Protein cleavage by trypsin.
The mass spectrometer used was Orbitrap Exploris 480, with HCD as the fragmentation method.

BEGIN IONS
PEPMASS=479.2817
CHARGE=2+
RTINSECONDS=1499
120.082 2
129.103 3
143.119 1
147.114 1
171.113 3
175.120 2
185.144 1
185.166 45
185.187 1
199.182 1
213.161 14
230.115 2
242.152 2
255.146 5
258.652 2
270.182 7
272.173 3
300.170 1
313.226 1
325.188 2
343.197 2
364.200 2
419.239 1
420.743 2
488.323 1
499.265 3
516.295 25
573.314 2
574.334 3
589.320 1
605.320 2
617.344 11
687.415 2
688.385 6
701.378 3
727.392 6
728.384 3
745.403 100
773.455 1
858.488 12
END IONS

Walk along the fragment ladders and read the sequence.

From precursor m/z 479.2817 and charge 2+, the neutral mass comes to 956.549 Da.

y ladder, read from the C-terminal end, beginning with water plus a proton (19.018):
y1 175.120: +156.102 = R
y2 272.173: +97.053 = P
y3 419.239: +147.066 = F
y4 516.295: +97.056 = P
y5 617.344: +101.049 = T
y6 688.385: +71.041 = A
y7 745.403: +57.018 = G
y8 858.488: +113.085 = L/I
From the final y ion to the whole peptide (MH+): 99.07 = V

Reading from the N-terminal end, the b series starts at a proton (1.007):
b2 213.161: +212.154 = possibly L/I + V (order not shown)
b3 270.182: +57.021 = G

The match is the peptide VLGATPFPR. Its calculated mass is 956.544 Da. These steps cannot tell L from I.

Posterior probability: 99%
Assignments: 120.082 imm F, 143.119 int LG-CO, 171.113 int LG, 175.120 y1, 185.166 a2, 213.161 b2, 230.115 int GAT, 242.152 int LGA, 255.146 y2-NH3, 258.652 y4++, 270.182 b3, 272.173 y2, 300.170 y5-H2O++, 343.197 int LGAT, 364.200 y7-H2O++, 419.239 y3, 420.743 y8-H2O++, 499.265 y4-NH3, 516.295 y4, 617.344 y5, 688.385 y6, 727.392 y7-H2O, 728.384 y7-NH3, 745.403 y7, 858.488 y8